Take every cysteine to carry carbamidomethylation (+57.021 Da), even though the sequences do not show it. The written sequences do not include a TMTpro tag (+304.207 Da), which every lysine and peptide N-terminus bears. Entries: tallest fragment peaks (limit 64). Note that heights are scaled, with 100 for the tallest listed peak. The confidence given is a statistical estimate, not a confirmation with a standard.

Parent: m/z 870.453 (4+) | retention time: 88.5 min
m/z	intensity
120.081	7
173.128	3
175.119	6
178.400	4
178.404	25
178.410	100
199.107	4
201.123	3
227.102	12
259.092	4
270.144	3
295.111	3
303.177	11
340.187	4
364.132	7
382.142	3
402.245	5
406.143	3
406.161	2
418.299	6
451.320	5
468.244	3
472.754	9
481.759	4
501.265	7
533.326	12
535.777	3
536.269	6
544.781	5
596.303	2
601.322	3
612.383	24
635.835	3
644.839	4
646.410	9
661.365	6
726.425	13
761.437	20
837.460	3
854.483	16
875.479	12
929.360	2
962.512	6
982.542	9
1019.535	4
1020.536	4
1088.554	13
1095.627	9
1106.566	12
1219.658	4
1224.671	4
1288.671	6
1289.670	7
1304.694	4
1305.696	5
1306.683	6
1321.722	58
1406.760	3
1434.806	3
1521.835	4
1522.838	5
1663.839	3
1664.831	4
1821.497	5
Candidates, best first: {"LDLDNSGSLSVEEFM[Oxidation]SLPELQQNPLVQR": "probable"}
Calculated monoisotopic mass: 3477.7622 Da | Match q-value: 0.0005 | Stretches of unproven order: V11-E13, F14-M15, P24-L25
Ions assigned:
120.081,imm. F
173.128,internal-SL-CO
175.119,y1
199.107,internal-PE-CO
201.123,internal-SL
227.102,internal-PE
259.092,internal-EE
295.111,internal-FM[Oxidation]
303.177,y2
340.187,internal-LPE
364.132,internal-FM[Oxidation]S-H2O
382.142,internal-FM[Oxidation]S
402.245,y3
406.161,internal-EEF
418.299,b1
468.244,internal-PELQ
533.326,b2
596.303,internal-PELQQ
612.383,y5
646.410,b3
661.365,y11^2
726.425,y6
761.437,b4
837.460,y7-NH3
854.483,y7
875.479,b5
962.512,b6
982.542,y8
1019.535,b7
1020.536,b7 13C
1088.554,b8-H2O
1095.627,y9
1106.566,b8
1219.658,b9
1224.671,y10
1288.671,b10-H2O
1289.670,b10-H2O 13C
1304.694,y11-NH3
1305.696,y11-NH3 13C
1306.683,b10
1321.722,y11
1434.806,y12
1521.835,y13
1522.838,y13 13C
1663.839,b13
1664.831,b13 13C

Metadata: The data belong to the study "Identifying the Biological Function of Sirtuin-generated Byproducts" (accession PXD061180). Species sampled: Homo sapiens. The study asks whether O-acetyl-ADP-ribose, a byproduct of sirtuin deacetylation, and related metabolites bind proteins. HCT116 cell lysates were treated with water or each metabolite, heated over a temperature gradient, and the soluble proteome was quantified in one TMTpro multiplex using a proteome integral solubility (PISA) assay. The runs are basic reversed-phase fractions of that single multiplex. Sample conditions: strain: HCT116; material: cell lysate; extract: soluble fraction after 48-58 °C heat gradient; multiplexed treatments: water control, O-acetyl-ADP-ribose, ADP-ribose, nicotinamide, NAD, AMP (1 mM each). The proteins were cleaved with trypsin. The mass spectrometer used was Orbitrap Fusion Lumos, with HCD as the fragmentation method.